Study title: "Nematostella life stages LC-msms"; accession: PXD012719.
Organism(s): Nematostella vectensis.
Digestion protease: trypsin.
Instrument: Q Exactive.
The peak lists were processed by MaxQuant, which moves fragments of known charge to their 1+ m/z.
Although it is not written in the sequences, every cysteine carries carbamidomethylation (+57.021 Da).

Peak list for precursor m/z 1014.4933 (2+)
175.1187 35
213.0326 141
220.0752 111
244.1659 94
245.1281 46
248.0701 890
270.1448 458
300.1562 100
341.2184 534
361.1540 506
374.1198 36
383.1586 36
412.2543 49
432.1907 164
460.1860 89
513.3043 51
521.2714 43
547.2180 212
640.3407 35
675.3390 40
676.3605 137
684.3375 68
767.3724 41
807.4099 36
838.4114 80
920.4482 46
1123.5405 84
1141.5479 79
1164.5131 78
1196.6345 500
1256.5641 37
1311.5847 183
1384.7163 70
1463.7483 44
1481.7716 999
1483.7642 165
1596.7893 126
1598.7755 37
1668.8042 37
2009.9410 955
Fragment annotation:
y2 +PK	244.17
y3 +P	341.22
y4 +A	412.25
y5 +T	513.30
y6 +Y	676.36
y10	1196.63
y12 +ST	1384.72
y13 +P	1481.77
y14 +D	1596.79
b2 +SC	248.07
b3 +L	361.15
b4 +A	432.19
b5 +D	547.22
y11-H2O 2+	640.34
y13-H2O	1463.75
a2	220.08
int PF	245.13
int TAP	270.14
int LAD	300.16
int CLAD	460.19
int PFYLY	684.34
Proposed peptide: SCLADPSTPFYLYTAPPK
Estimated confidence: 0.99
Not ruled out: n/a
Chemical formula: C94H138N20O28S; Calculated monoisotopic mass: 2026.9710 Da; Mass error: +0.5 ppm; Share of listed intensity explained: 71%; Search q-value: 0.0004; Species: Nematostella vectensis; Order not shown by the fragments: S1-C2, S7-T8, P9-L12, P17-K18